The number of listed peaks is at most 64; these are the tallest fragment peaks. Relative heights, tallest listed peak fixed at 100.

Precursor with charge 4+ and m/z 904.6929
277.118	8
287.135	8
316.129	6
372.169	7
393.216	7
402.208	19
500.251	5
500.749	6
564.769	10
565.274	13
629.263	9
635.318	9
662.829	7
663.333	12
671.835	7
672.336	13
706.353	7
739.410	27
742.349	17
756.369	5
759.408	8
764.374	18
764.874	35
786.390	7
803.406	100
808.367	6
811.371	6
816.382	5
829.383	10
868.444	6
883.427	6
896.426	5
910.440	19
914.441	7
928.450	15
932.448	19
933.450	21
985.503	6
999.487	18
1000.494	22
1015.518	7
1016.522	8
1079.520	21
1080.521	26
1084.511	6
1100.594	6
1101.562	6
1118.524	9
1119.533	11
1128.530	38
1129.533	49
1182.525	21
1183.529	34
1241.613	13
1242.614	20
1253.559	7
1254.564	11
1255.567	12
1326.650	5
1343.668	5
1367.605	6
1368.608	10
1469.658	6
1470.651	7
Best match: EWIKPIM[Oxidation]FSGGIGSMEADHISKEAPEPGMEVVK (40%); alternatively EWIKPIMFSGGIGSM[Oxidation]EADHISKEAPEPGMEVVK (20%); alternatively something else (40%)
The peaks do not settle the modification site.
Peak assignments, taking the likeliest candidate: 316.129 (b2), 759.408 (y7), 883.427 (y16 2+), 910.440 (y17-NH3 2+), 985.503 (y9)
Probably mixed in: AYHEQLSVAEITNACFEPANQM[Oxidation]VK/3 at m/z 903.76, with 372.169 (b3), 393.216 (y3), 635.318 (y5), 706.353 (y6), 742.349 (b6), 803.406 (y7), 829.383 (b7), 928.450 (b8), 932.448 (y8), 999.487 (b9), 1079.520 (y9), 1128.530 (b10), 1182.525 (y10), 1241.613 (b11), 1253.559 (y11), 1367.605 (y12)

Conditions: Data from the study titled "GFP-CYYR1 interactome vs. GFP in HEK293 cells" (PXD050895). In terms of species, the sample is from Homo sapiens. GFP-Trap pull-down from transfected HEK293 lysates, on-bead trypsin/LysC digestion, C18 StageTip desalting; nanoLC (50 cm C18, 91 min gradient) on Q Exactive HF-X, data-dependent top-20 HCD, label-free quantification. The sample: strain: HEK293; material: cell lysate; extract: GFP-Trap affinity pull-down. The enzyme used for digestion was trypsin. Fragmentation by HCD; spectra measured on Q Exactive HF-X.